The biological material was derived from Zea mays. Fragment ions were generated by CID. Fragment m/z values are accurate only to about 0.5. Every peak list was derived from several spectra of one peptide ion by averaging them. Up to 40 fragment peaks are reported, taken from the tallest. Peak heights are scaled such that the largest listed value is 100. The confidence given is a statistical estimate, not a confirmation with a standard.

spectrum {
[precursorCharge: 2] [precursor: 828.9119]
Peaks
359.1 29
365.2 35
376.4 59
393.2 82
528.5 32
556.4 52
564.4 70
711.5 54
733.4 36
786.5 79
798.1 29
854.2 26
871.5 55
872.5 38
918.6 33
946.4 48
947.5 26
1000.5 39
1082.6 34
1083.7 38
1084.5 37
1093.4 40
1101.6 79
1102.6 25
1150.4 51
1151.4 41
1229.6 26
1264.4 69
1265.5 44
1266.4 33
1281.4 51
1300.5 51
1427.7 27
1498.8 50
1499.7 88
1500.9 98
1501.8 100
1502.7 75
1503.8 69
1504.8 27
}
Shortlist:
  [TMT6plex]-YYTEC[Carbamidomethyl]FGMK[TMT6plex]	almost certain
Modified residues: a TMT 6/10/11-plex tag on the N-terminus, carbamidomethylation on C5 and a TMT 6/10/11-plex tag on K9; Monoisotopic mass: 1655.8093 Da; Bonds covered: 8 of 8
Fragment matches:
a1 365.2
y1 376.4
b1 393.2
a2 528.5
b2 556.4
y3 564.4
y4 711.5
b4 786.5
y5 871.5
y5 iso1 872.5
b5 946.4
b5 iso1 947.5
y6 1000.5
b6 1093.4
y7 1101.6
y7 iso1 1102.6
b7 1150.4
b7 iso1 1151.4
y8 1264.4
y8 iso1 1265.5
b8 1281.4